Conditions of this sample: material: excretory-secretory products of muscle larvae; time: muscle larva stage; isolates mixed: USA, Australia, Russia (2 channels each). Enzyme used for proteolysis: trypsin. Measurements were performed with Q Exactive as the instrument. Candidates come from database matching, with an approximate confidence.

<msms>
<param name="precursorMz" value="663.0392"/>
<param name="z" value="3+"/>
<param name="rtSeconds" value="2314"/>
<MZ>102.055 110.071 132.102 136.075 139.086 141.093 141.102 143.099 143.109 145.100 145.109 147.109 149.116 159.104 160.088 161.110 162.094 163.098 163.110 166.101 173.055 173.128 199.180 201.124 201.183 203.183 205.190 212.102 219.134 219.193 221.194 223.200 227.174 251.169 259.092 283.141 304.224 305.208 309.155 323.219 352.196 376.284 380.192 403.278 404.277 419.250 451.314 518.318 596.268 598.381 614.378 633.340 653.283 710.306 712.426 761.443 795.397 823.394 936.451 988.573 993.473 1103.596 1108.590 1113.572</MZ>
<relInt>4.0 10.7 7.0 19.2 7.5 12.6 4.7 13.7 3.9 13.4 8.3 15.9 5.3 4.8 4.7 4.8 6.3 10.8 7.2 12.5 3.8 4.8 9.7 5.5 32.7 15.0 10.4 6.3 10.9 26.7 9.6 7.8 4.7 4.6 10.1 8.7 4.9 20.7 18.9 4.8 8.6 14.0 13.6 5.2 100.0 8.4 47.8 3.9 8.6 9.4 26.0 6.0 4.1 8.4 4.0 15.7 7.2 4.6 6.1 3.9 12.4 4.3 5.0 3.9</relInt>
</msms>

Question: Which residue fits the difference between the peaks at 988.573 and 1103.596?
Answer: The separation is 115.023, consistent with asparagine (N) with deamidation at residue mass 115.027.

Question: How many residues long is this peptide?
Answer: Length: 13 residues.

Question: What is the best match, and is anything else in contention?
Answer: (itraq8)-VPPNATN(deam)GGLFYK(itraq8)
Posterior probability: 0.98

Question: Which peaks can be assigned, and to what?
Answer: imm Y 136.075, tag ion 305.208, internal-PPN 309.155, a1+ 376.284, internal-PPNA 380.192, b1+ 404.277, y1+ 451.314, b3+ 598.381, y2+ 614.378, b4+ 712.426, y3+ 761.443, y6+ 988.573, y7+ 1103.596, b9+ 1113.572

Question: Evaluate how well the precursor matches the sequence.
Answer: The theoretical value, m/z 663.0418, yields a relative error of -3.9 ppm.

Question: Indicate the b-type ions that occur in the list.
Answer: b1, b3, b4 and b9.

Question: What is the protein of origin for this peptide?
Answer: Myoglobin (GLBB, A0A0V1HP80), residues 19 to 31.

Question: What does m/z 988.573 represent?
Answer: The m/z 988.573 peak is y6+, meaning the last 6 residues (GGLFYK), charge 1+.